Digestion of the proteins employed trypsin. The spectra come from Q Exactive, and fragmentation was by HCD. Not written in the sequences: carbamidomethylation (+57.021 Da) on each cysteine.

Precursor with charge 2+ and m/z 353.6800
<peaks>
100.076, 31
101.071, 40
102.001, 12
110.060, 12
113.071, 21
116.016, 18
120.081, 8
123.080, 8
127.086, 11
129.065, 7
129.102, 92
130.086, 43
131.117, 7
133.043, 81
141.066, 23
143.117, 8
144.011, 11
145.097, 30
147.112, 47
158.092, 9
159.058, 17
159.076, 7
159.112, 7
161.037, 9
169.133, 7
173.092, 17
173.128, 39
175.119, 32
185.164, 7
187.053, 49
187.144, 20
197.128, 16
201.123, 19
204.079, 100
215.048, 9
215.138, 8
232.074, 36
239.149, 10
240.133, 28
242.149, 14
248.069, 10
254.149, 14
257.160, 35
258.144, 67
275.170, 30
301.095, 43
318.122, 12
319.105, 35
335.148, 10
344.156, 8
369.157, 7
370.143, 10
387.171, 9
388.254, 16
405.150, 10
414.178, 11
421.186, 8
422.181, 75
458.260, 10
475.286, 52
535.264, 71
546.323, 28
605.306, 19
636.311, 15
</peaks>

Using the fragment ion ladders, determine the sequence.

In neutral form, the 2+ precursor at m/z 353.6800 has a mass of 705.345 Da.

y-ion ladder, read starting at the C-terminus, from H2O plus a proton (19.018):
y1 147.112: +128.094 = K
y 275.170: +128.058 = possibly Q, or A + G
y 388.254: +113.084 = L/I
y 605.306: +217.052 = possibly C(+57.02) + G
Difference between MH+ and the last y ion: 101.05 = T

b ladder, read from the N-terminal end, beginning with a proton (1.007):
b2 159.076: +158.069 = possibly A + S, or G + T
b3 319.105: +160.029 = C(+57.02)

Given the precursor mass, the b ion at 159.076 and the y ion at 605.306 break bonds that are 57.02 apart: G

Result: TGCL<128.058>K, incomplete where a mass is shown. Each L may be isoleucine.

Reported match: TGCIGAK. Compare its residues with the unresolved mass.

128.058 = GA (calculated 128.059)
Its calculated mass is 705.348 Da, and the precursor gives 705.345.

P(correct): 98%
Fragment matches: y1 at 147.112 | y3 at 275.170 | y4 at 388.254 | y6 at 605.306 | b2 at 159.076 | b3 at 319.105 | y1-H2O at 129.102 | y1-NH3 at 130.086 | y2-NH3 at 201.123 | y3-H2O at 257.160 | y3-NH3 at 258.144 | b2-H2O at 141.066 | b3-H2O at 301.095 | b4-H2O at 414.178 | internal IGA at 242.149 | immonium C(cam) at 133.043